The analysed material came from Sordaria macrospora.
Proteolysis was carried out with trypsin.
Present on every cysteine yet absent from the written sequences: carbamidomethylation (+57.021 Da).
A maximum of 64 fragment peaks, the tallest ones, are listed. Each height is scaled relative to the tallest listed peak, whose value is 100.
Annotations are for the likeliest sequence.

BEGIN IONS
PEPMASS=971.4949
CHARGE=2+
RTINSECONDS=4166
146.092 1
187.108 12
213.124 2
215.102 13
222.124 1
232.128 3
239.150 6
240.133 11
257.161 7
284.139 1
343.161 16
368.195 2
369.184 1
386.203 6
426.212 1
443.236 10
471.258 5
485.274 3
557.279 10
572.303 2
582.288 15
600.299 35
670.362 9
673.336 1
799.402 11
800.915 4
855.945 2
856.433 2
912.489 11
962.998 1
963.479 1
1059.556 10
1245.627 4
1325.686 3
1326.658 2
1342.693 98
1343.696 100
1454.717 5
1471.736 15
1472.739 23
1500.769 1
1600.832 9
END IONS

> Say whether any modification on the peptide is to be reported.
The answer is no.

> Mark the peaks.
{"443.236": "y4", "557.279": "y5", "670.362": "y6", "799.402": "y7", "912.489": "y8", "1059.556": "y9", "1245.627": "y10", "1342.693": "y11", "1471.736": "y12", "215.102": "b2", "343.161": "b3", "471.258": "b4", "600.299": "b5", "426.212": "y4-NH3", "1454.717": "y12-NH3", "582.288": "b5-H2O", "187.108": "a2", "572.303": "a5", "257.161": "int. QK", "284.139": "int. PW", "368.195": "int. QKE-H2O", "386.203": "int. QKE", "485.274": "int. VQKE", "673.336": "int. PWFLE", "1343.696": "y11 isotope", "1472.739": "y12 isotope"}

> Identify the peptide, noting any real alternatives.
1. DVQKEPWFLEINPNGR (confidence 0.99)

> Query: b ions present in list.
b2, b3, b4 and b5.

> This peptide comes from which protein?
Glutathione S-transferase (SMACR_04477, A0A8S9A1Q6), residues 42 to 57.

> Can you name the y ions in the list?
y4, y5, y6, y7, y8, y9, y10, y11 and y12.